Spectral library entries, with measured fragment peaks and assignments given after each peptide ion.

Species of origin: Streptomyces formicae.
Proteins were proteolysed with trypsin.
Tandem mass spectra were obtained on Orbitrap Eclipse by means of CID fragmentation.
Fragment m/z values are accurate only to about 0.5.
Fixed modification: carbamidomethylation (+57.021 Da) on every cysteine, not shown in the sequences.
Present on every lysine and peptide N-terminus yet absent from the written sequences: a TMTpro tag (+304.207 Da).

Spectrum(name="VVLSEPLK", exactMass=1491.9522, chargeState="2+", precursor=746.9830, mz_array=[376.27,404.26,451.28,503.36,591.25,616.45,617.44,625.05,661.47,662.48,673.95,674.44,697.83,703.32,703.67,706.29,706.79,711.97,720.66,737.97,772.42,790.54,814.52,818.00,832.50,877.54,886.53,990.69,1010.59,1042.59,1089.68,1188.69,1263.76,1331.83,1332.82,1333.79,1335.88,1336.87,1337.81,1338.87], intensity_array=[11,43,23,31,10,39,8,9,100,11,10,10,45,12,10,35,19,14,10,19,7,14,13,12,69,44,7,37,9,18,64,7,14,12,22,11,29,29,38,26], ann=["a(1)","b(1)","y(1)","b(2)","","b(3)","b(3) isotope","","y(3)","y(3) isotope","","","","b(4)","","","","","","parent-H2O 2+","y(4)-H2O","y(4)","b(5)-H2O","","b(5)","y(5)","","y(6)","","b(7)","y(7)","","","","","","","","",""])
Reliability: very strong

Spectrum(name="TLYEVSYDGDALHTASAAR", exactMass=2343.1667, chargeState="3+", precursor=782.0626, mz_array=[348.22,357.17,404.34,406.25,449.17,475.26,519.34,535.42,576.24,674.27,682.45,696.24,713.37,714.35,717.70,764.11,767.25,770.03,811.45,826.43,884.89,885.42,897.50,910.58,911.50,979.49,997.51,1069.55,1085.49,1094.52,1095.01,1095.51,1184.55,1185.47,1275.63,1276.60,1347.58,1434.66,1447.60,1631.75], intensity_array=[20,23,23,20,19,25,21,55,66,21,39,32,100,24,26,32,18,20,74,38,32,21,29,88,23,22,52,40,19,17,53,36,35,17,38,18,21,21,21,22], ann=["","y(7) 2+ or y(11) 3+","y(4)","b(1)","y(9) 2+","y(5)","b(2)","y(11) 2+","y(6)","y(13) 2+","b(3)","","y(7)","y(7) isotope","y(14) 2+","","y(15) 2+","","b(4)","y(8)","b(13) 2+","","y(9)","b(5)","b(5) isotope","b(6)-H2O","b(6)","y(11)","b(18) 2+","","","","y(12)","y(12) isotope","b(8)","b(8) isotope","y(13)","y(14)","b(10)","b(12)"])
Reliability: very strong